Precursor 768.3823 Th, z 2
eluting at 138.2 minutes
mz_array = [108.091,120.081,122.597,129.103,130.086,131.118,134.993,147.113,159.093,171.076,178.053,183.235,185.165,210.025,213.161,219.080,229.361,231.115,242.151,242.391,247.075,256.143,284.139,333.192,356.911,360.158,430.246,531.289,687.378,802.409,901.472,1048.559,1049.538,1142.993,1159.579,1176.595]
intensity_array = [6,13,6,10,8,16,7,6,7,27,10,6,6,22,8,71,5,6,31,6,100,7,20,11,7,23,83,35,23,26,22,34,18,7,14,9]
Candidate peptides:
1) DMLQFVDGVTPWK - 99%
Modifications: none | Precursor error: +0.7 ppm | Matched intensity: 77% | Cleavages seen: 10 of 12 | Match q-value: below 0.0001 | Source protein: Uncharacterized protein (LtaPh_2719700, A0A640KKQ5) | Location: 1166-1178 | Order not fixed by the main ion series: D1-M2, G8-V9
Annotated peaks:
147.113,y1
333.192,y2
430.246,y3
531.289,y4
687.378,y6
802.409,y7
901.472,y8
1048.559,y9
1176.595,y10
247.075,b2
360.158,b3
129.103,y1-H2O
130.086,y1-NH3
1159.579,y10-NH3
219.080,a2
242.151,internal LQ
256.143,internal PW-CO
284.139,internal PW
120.081,imm F
159.093,imm W

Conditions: Organisms in this study: Leishmania tarentolae and Trypanosoma cruzi cruzi. Proteins were proteolysed with trypsin. The measurements were made on Q Exactive.